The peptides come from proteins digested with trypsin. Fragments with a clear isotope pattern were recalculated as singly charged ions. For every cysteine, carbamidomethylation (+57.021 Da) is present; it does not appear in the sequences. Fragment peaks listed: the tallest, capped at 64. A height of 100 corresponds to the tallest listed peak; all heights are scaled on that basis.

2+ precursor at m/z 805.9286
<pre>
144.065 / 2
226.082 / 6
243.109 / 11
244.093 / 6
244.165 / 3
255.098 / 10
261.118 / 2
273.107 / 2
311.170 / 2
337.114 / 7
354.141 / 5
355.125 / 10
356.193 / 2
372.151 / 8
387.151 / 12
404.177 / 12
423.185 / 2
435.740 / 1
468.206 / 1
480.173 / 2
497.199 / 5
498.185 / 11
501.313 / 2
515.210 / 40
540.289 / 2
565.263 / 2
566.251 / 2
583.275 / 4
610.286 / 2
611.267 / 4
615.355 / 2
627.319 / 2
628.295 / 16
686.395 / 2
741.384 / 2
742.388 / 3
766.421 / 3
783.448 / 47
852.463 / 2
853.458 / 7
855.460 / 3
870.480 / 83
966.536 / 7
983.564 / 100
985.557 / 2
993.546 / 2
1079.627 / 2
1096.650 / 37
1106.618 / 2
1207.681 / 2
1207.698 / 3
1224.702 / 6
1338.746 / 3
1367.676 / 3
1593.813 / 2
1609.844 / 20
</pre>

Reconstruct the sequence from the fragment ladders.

The uncharged mass of the precursor at m/z 805.9286 (2+) is 1609.843 Da.

y ions in order from the C-terminus, measured from water plus a proton (19.018):
y2 244.165: +225.147 = a gap that fits K + P (order open)
y4 501.313: +257.148 = a gap that fits E + K, or R + T (order open)
y5 615.355: +114.042 = N
y6 686.395: +71.040 = A
y7 783.448: +97.053 = P
y8 870.480: +87.032 = S
y9 983.564: +113.084 = L/I
y10 1096.650: +113.086 = L/I
y11 1224.702: +128.052 = Q
y12 1338.746: +114.044 = N
Final y -> MH+: 272.10 = residues left unassigned

The b ladder begins at 1.007 (a proton) and is read from the N-terminus:
b1 144.065: +143.058 = T with the terminal +42.01
b2 273.107: +129.042 = E
b3 387.151: +114.044 = N
b4 515.210: +128.059 = Q
b5 628.295: +113.085 = L/I
b6 741.384: +113.089 = L/I

Sequence with mass gaps: (ac)-TENQLLSPAN[257.148 Da][225.147 Da]. L = Leu or Ile.

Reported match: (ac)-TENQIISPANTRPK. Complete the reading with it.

257.148 Da is TR, whose residues add up to 257.149.
225.147 Da is PK, whose residues add up to 225.148.
Whole peptide: calculated 1609.842 Da, measured 1609.843.

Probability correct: 99%
Fragment annotation:
244.17,y2
501.31,y4
615.36,y5
686.40,y6
783.45,y7
870.48,y8
435.74,y8^2
983.56,y9
1096.65,y10
1224.70,y11
1338.75,y12
144.07,b1
273.11,b2
387.15,b3
515.21,b4
628.30,b5
741.38,b6
1367.68,b12
766.42,y7-NH3
852.46,y8-H2O
853.46,y8-NH3
966.54,y9-NH3
1079.63,y10-NH3
1207.68,y11-NH3
255.10,b2-H2O
497.20,b4-H2O
498.19,b4-NH3
610.29,b5-H2O
611.27,b5-NH3
226.08,int(EN-H2O)
243.11,int(NQ)
244.09,int(EN)
354.14,int(ENQ-H2O)
356.19,int(NQI)
372.15,int(ENQ)
540.29,int(PANTR)